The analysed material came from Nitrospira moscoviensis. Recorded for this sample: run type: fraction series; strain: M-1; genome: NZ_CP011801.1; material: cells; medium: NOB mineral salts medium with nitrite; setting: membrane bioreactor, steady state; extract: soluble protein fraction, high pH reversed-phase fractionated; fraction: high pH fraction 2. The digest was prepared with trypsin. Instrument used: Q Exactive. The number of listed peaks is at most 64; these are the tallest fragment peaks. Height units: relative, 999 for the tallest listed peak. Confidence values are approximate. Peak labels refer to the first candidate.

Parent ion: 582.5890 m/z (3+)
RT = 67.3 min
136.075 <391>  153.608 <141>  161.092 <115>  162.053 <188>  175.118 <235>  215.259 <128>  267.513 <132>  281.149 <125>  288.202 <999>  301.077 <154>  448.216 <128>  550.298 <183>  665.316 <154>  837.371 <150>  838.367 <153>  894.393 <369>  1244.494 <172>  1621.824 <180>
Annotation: 136.08 (imm. Y); 161.09 (a2); 175.12 (y1); 288.20 (y2); 550.30 (y4); 665.32 (y5); 837.37 (y7); 838.37 (y7 iso1); 894.39 (y8)
Rank 1: STNGDTYLGGDDFDLR (prob. 90%)
PTMs: none | Molecular formula: C73H108N20O30 | Precursor error: -5.1 ppm | Intensity explained: 67% | Bonds covered: 6 of 15 | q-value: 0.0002 | Species: Nitrospira moscoviensis | Precursor neutral mass: 1744.745 Da | Order not shown by the fragments: S1-L8, G10-D11, F13-D14